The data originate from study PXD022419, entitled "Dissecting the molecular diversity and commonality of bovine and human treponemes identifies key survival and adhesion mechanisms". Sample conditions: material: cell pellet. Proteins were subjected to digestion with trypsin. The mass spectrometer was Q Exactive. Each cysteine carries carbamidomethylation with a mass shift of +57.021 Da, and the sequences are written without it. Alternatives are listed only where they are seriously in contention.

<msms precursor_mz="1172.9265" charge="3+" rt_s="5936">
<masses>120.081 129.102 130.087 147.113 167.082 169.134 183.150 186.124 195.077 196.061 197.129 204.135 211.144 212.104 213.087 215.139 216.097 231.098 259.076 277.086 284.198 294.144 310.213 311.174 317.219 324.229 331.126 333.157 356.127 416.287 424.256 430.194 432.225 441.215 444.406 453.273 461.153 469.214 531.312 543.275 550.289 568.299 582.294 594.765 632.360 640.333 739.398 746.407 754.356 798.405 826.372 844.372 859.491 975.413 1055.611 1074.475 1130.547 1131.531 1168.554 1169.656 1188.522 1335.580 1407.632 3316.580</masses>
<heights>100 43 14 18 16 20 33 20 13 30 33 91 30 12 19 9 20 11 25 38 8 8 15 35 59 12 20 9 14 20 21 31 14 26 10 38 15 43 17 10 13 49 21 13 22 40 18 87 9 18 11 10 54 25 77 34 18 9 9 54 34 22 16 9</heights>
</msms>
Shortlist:
1. EM[+15.9949]PLLEDMVGGFAVLITEDDGVNPVINTDVIGK	99%
PTMs: oxidation on M2; Chemical formula: C154H250N36O53S2; Intensity explained: 85%; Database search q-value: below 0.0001; Residues the ladder does not order: E1-M2, P3-D7, A13-V22, P24-V25
Marked peaks:
imm(F): 120.08
y1-H2O: 129.10
y1-NH3: 130.09
y1: 147.11
PV-CO internal: 169.13
PL-CO internal: 183.15
y2-H2O: 186.12
PV internal: 197.13
y2: 204.14
PL internal: 211.14
NP internal: 212.10
b2-CH4SO: 213.09
IT internal: 215.14
NT internal: 216.10
TE internal: 231.10
b2-H2O: 259.08
b2: 277.09
AVL internal: 284.20
PVI internal: 310.21
VNP internal: 311.17
y3: 317.22
PLL internal: 324.23
NTD internal: 331.13
GGFA internal: 333.16
b3-H2O: 356.13
y4: 416.29
NPVI internal: 424.26
NTDV internal: 430.19
PLLE internal: 453.27
TEDD internal: 461.15
b4-H2O: 469.21
y5: 531.31
PLLED internal: 568.30
b5-H2O: 582.29
y6: 632.36
PVINTD internal: 640.33
y7: 746.41
b7-H2O: 826.37
b7: 844.37
y8: 859.49
b8: 975.41
y10: 1055.61
b9: 1074.48
y11: 1169.66
b11: 1188.52
b12: 1335.58